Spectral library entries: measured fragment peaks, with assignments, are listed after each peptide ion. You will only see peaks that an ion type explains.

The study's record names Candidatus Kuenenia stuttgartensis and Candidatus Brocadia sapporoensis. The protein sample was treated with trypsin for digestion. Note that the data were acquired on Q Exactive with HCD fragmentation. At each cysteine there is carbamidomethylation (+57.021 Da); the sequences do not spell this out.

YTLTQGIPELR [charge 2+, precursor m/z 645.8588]
101.072 = 24 "imm. Q"
102.056 = 29 "imm. E"
112.088 = 11 "imm. R-17"
136.076 = 100 "imm. Y"
158.093 = 13 "y1-17"
175.120 = 63 "y1"
237.124 = 35 "a2"
247.109 = 43 "b2-18"
265.119 = 27 "b2"
271.178 = 9 "y2-17"
287.137 = 12 "internal TQG"
288.204 = 48 "y2"
360.192 = 11 "b3-18"
497.275 = 16 "y4-17"
514.301 = 55 "y4"
684.408 = 47 "y6"
812.469 = 29 "y7"
913.513 = 34 "y8"
1026.606 = 17 "y9"
Reliability: very high

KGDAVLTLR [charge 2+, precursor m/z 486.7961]
72.082 = 36 "imm. V"
74.061 = 8 "imm. T"
84.082 = 100 "imm. K-17"
86.097 = 82 "imm. L/I"
88.040 = 4 "imm. D"
101.108 = 7 "a1"
112.088 = 4 "imm. R-17"
158.093 = 5 "y1-17"
168.114 = 4 "b2-18"
169.098 = 10 "b2-17"
175.120 = 23 "y1"
186.124 = 25 "b2"
283.140 = 5 "b3-18"
502.337 = 7 "y4"
601.402 = 5 "y5"
672.442 = 19 "y6"
844.492 = 16 "y8"
Reliability: very high

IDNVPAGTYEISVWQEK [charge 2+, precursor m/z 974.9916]
141.103 = 10 "internal PA-28"
159.092 = 5 "imm. W"
169.098 = 16 "internal PA"
186.124 = 27 "internal NV-28"
201.124 = 25 "a2"
211.108 = 4 "b2-18"
214.119 = 5 "internal NV"
226.120 = 8 "internal PAG"
229.119 = 60 "b2"
230.078 = 18 "internal DN"
258.146 = 6 "y2-18"
276.157 = 7 "y2"
315.169 = 5 "a3"
327.167 = 10 "internal PAGT"
329.146 = 8 "internal DNV"
343.162 = 100 "b3"
386.204 = 6 "y3-18"
387.188 = 8 "y3-17"
404.215 = 6 "y3"
414.236 = 28 "a4"
442.231 = 10 "b4"
573.268 = 5 "y4-17"
590.295 = 31 "y4"
619.274 = 20 "internal PAGTYE"
689.367 = 10 "y5"
754.377 = 6 "y13^2"
776.396 = 27 "y6"
889.481 = 12 "y7"
918.455 = 5 "y16^2"
1018.523 = 8 "y8"
1181.589 = 9 "y9"
1339.658 = 10 "y11"
1410.694 = 6 "y12"
1489.737 = 5 "y13-18"
1507.749 = 42 "y13"
Reliability: very high

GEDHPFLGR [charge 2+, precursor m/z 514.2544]
84.045 = 8 "imm. E-18"
86.097 = 90 "imm. L/I"
102.056 = 7 "imm. E"
110.072 = 100 "imm. H"
112.088 = 7 "imm. R-17"
120.081 = 26 "imm. F"
158.093 = 7 "y1-17"
159.077 = 12 "a2"
175.120 = 29 "y1"
187.073 = 8 "b2"
232.140 = 7 "y2"
274.105 = 6 "a3"
295.178 = 6 "y5^2"
345.228 = 6 "y3"
363.706 = 6 "y6^2"
411.164 = 21 "a4"
439.157 = 8 "b4"
492.293 = 8 "y4"
589.348 = 84 "y5"
Reliability: very high

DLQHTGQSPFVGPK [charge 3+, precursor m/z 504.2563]
120.081 = 65 "imm. F"
129.102 = 83 "y1-18"
130.086 = 31 "y1-17"
147.113 = 42 "y1"
201.123 = 100 "a2"
229.118 = 13 "b2"
244.165 = 20 "y2"
301.186 = 53 "y3"
400.254 = 26 "y4"
547.322 = 18 "y5"
644.375 = 48 "y6"
731.407 = 14 "y7"
Reliability: very high